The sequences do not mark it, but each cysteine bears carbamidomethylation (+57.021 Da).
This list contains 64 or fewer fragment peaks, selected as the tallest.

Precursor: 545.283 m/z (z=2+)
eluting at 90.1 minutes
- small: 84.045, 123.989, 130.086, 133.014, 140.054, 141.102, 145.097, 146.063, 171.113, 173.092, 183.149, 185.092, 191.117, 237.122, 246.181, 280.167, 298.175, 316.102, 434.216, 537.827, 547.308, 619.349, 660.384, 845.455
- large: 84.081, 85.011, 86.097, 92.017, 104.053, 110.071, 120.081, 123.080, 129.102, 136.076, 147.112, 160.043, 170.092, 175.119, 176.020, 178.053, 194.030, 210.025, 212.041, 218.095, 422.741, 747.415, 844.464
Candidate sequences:
1. NMPSLIMQR - 99%
PTMs: none
Share of listed intensity explained: 33%
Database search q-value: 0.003
Measured neutral mass: 1088.551 Da
Stretches of unproven order: N1-M2, M7-Q8
Ions assigned: imm. L/I at 86.097; y7 at 844.464; a2 at 218.095; y1 at 175.119; y6 at 747.415; imm. M at 104.053; y7^2 at 422.741; y5 at 660.384; int. PSL-18 at 280.167; int. PSL at 298.175; y4 at 547.308; y3 at 434.216; imm. Q-17 at 84.045

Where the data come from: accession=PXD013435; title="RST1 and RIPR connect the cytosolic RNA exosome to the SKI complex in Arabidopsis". The specimen is from Arabidopsis thaliana. Conditions of this sample: strain: Col-0; material: flower buds. Cleaved with trypsin. Acquisition was done on Q Exactive.